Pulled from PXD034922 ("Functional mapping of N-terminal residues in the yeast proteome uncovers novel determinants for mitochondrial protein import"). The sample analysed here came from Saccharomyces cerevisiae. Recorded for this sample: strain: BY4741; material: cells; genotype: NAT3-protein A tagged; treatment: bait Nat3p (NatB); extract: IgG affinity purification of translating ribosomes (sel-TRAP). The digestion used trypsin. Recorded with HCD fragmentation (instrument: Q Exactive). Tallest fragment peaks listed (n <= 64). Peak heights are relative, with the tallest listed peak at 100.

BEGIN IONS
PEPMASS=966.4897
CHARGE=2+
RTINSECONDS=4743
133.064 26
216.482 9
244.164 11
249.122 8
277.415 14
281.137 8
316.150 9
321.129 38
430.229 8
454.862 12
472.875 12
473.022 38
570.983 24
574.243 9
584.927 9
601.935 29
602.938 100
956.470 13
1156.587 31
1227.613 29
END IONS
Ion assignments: 244.16 -> y2, 249.12 -> a2, 316.15 -> int. SLD, 430.23 -> y4, 574.24 -> b5-18, 956.47 -> y8, 1156.59 -> y10, 1227.61 -> y11
Sequence: EFSLDLATVYTYVDAPK - 90%
Molecular formula: C90H134N18O29; Error: +4.4 ppm; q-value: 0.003; Source protein: Superkiller protein 3 (SKI3, P17883); Residues: 472-488; Taxon: Saccharomyces cerevisiae; Observed mass: 1930.965 Da